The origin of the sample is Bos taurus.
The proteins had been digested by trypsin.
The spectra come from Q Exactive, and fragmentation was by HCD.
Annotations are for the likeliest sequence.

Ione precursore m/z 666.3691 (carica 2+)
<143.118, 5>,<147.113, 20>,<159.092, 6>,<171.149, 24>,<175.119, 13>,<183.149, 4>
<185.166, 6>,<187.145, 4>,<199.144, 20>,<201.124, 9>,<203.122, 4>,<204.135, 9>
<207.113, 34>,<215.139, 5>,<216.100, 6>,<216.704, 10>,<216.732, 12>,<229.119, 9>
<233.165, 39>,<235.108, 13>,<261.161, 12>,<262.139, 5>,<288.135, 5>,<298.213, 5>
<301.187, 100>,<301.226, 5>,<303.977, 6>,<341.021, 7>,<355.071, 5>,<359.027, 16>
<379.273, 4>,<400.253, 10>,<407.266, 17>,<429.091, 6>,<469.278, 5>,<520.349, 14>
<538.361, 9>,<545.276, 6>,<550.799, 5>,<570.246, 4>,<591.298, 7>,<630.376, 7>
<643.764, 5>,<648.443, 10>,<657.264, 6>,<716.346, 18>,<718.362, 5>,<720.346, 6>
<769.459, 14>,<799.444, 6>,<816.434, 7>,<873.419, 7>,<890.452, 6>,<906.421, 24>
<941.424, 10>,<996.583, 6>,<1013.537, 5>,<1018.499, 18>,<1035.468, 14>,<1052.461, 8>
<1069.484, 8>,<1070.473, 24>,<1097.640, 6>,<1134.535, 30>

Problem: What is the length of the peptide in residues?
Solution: It contains 14 residues.

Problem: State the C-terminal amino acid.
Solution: Lysine, K.

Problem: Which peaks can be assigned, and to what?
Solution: 147.11 is y1+ +K, 204.14 is y2+ +G, 301.19 is y3+ +P, 400.25 is y4+ +V, 769.46 is y8+, 996.58 is y11+ +GGL, 1097.64 is y12+ +T, 235.11 is b2+ +SF, 545.28 is b6-H2O+, 1013.54 is b11-H2O+, 207.11 is a2+, 216.10 is int(TGG)

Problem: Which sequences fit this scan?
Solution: SFTGGLGQLAVPGK, firm
Looks chimeric with: VVVEWELTDDK (2+, m/z 666.84): 199.14 is b2+, 262.14 is y2+, 298.21 is b3+, 591.30 is y5+, 906.42 is y7+, 1035.47 is y8+, 1134.54 is y9+